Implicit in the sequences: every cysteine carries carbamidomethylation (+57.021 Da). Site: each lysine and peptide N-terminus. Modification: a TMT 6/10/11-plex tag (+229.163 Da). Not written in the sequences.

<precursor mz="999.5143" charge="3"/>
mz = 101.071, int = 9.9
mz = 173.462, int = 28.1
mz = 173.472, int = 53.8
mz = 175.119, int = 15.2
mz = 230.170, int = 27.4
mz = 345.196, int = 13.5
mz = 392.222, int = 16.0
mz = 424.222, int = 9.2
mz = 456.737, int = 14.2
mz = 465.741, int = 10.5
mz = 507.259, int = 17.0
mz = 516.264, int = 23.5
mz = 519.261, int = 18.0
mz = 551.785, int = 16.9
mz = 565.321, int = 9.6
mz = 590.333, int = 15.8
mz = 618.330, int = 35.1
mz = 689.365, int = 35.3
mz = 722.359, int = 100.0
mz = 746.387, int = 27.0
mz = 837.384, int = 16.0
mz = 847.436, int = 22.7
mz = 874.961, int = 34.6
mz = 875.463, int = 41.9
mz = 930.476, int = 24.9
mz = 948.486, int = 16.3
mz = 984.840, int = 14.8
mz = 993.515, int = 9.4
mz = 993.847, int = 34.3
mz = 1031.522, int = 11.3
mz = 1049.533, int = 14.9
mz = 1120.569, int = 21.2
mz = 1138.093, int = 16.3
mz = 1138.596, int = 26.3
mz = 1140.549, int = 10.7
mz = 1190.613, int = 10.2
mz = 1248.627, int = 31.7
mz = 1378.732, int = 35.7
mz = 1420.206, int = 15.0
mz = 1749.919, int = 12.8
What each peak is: 101.071 -> Imm-Q, 175.119 -> y1, 230.170 -> whole tag, 345.196 -> b1, 519.261 -> b3, 590.333 -> a4, 618.330 -> b4, 689.365 -> b5, 722.359 -> y7, 746.387 -> b6, 837.384 -> y8, 847.436 -> b7, 874.961 -> y15 2+, 875.463 -> y15 2+ iso1, 930.476 -> b8-H2O, 948.486 -> b8, 993.515 -> precursor-H2O 3+, 993.847 -> precursor-NH3 3+, 1031.522 -> b9-H2O, 1049.533 -> b9, 1120.569 -> b10, 1138.093 -> b19 2+, 1138.596 -> b19 2+ iso1, 1248.627 -> b11, 1378.732 -> y11
Rank 1: DSSVAGTTTAQPTATPSKDGQGTFGR
Reliability: confident
Other candidates: none found
Modifications: only the fixed ones | Theoretical neutral mass: 2995.5253 Da | Matched intensity: 71% | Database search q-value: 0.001 | Source protein: Nucleoporin NIC96 (NIC96, G0S024) | Protein positions: 304-329 | Measured neutral mass: 2995.521 Da | Order not fixed by the main ion series: P12-T15, P16-K18, G20-G25

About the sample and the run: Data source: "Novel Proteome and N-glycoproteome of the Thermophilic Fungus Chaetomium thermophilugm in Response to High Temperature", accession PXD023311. The origin of the sample is Thermochaetoides thermophila. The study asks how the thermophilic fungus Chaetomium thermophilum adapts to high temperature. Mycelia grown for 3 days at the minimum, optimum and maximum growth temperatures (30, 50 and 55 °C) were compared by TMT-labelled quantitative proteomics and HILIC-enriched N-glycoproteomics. Experimental condition: strain: CGMCC 3.17990; material: mycelium; medium: CCM medium; time: 3 days growth; temperature: 30, 50 and 55 °C mixed in one TMT set; fraction: 3. Digestion of the proteins employed trypsin. MS/MS on Q Exactive Plus, fragmentation by HCD.